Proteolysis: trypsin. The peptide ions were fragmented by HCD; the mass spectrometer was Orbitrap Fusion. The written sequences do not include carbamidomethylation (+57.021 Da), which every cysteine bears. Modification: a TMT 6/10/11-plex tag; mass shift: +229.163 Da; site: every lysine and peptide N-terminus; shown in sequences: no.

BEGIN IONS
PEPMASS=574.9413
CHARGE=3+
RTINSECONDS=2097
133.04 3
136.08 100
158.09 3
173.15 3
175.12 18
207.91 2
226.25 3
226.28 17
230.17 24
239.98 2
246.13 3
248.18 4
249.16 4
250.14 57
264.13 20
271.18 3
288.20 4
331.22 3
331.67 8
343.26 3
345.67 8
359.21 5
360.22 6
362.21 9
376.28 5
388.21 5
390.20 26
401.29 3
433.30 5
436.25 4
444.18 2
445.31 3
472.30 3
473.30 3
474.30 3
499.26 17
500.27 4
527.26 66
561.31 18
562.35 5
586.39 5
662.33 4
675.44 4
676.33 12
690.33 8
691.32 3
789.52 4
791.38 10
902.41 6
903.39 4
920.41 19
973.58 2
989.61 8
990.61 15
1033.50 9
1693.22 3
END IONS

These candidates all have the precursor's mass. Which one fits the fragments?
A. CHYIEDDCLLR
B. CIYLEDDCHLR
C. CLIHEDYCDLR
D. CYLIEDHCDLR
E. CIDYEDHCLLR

Choose A, CHYIEDDCLLR. How many b and y ions match? 12 for A, 3 for B, 4 for C, 3 for D and 5 for E.

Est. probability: 99%
Annotated peaks:
m/z 175.12: y1
m/z 288.20: y2
m/z 401.29: y3
m/z 561.31: y4
m/z 676.33: y5
m/z 791.38: y6
m/z 920.41: y7
m/z 1033.50: y8
m/z 390.20: b1
m/z 527.26: b2
m/z 264.13: b2²⁺
m/z 345.67: b3²⁺
m/z 158.09: y1-NH3
m/z 271.18: y2-NH3
m/z 902.41: y7-H2O
m/z 903.39: y7-NH3
m/z 362.21: a1
m/z 499.26: a2
m/z 662.33: a3
m/z 136.08: imm(Y)
m/z 230.17: whole tag